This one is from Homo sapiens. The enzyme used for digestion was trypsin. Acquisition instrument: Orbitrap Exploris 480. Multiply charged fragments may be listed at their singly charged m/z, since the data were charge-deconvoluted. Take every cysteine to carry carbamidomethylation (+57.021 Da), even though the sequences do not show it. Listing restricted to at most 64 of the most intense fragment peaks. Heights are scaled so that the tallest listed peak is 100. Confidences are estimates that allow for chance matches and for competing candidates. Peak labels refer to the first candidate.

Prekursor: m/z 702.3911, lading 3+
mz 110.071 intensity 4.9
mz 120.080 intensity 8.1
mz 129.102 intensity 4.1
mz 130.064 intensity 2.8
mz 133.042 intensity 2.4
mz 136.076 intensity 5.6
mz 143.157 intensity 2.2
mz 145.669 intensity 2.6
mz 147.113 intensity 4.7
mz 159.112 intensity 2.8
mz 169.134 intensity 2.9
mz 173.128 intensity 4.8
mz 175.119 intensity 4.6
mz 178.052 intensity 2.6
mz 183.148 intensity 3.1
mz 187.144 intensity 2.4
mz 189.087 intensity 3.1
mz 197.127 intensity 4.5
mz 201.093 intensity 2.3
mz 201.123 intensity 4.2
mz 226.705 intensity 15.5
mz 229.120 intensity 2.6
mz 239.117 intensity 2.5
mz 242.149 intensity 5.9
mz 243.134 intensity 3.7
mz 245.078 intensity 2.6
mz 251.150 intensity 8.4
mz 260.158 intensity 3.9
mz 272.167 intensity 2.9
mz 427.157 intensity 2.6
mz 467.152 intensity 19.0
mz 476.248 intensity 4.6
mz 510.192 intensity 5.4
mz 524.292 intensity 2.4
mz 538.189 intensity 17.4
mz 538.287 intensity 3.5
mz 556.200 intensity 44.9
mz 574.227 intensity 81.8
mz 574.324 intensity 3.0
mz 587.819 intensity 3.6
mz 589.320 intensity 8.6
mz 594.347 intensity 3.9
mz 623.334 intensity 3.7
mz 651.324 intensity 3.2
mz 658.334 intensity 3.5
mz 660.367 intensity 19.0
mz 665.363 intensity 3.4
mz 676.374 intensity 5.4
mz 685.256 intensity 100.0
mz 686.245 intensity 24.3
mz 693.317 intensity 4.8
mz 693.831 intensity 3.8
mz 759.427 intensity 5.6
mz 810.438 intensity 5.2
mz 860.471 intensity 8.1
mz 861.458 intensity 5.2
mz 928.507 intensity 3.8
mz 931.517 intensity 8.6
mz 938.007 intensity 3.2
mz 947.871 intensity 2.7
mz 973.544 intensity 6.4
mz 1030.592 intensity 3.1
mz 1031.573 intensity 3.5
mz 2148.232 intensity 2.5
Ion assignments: 110.071 is imm(H), 175.119 is y1+, 251.150 is b2+, 476.248 is y4+, 538.287 is b9++, 587.819 is b10++, 589.320 is y5+, 623.334 is b11++, 660.367 is y6+, 665.363 is b12-NH3++, 759.427 is y7+, 860.471 is y8+, 861.458 is b7-H2O+, 931.517 is y9+, 1030.592 is y10+
Proposed sequence: LHEELKEPVVATVALTEAR 99%
Monoisotopic mass: 2104.1528 Da
Precursor error: -0.6 ppm
Bonds covered: 9 of 18
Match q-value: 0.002
Protein: Ubiquitin carboxyl-terminal hydrolase 20 (USP20, Q9Y2K6)
Organism: Homo sapiens